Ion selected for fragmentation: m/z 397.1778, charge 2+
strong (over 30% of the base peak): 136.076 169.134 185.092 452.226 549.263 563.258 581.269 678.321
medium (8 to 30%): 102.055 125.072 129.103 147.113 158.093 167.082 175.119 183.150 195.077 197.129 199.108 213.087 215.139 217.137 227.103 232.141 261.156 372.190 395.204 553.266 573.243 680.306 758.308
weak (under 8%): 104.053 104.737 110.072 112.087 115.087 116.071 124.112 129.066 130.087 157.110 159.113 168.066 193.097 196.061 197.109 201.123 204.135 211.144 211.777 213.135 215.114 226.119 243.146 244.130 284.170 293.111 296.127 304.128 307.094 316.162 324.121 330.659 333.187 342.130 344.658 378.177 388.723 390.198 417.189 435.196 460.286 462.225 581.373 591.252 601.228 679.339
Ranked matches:
1) DPEGYGR: 0.99
Mods: none | Formula: C33H48N10O13 | Monoisotopic mass: 792.3402 Da | Cleavages seen: 6 of 6 | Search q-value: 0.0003 | Observed mass: 792.341 Da | Residues the ladder does not order: none
Ion assignments: [(175.119, "y1"), (232.141, "y2"), (395.204, "y3"), (452.226, "y4"), (581.269, "y5"), (678.321, "y6"), (213.087, "b2"), (342.130, "b3"), (157.110, "y1-H2O"), (158.093, "y1-NH3"), (215.114, "y2-NH3"), (378.177, "y3-NH3"), (435.196, "y4-NH3"), (563.258, "y5-H2O"), (330.659, "y6-H2O²⁺"), (195.077, "b2-H2O"), (324.121, "b3-H2O"), (601.228, "b6-H2O"), (185.092, "a2"), (199.108, "internal PE-CO"), (227.103, "internal PE"), (102.055, "imm. E"), (112.087, "imm. R-NH3"), (136.076, "imm. Y")]

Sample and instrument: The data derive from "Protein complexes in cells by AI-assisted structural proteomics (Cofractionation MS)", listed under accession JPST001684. The sample analysed here came from Bacillus subtilis subsp. subtilis str. 168. The sample: strain: 168. Proteolysis: trypsin. The measurements were made on Q Exactive.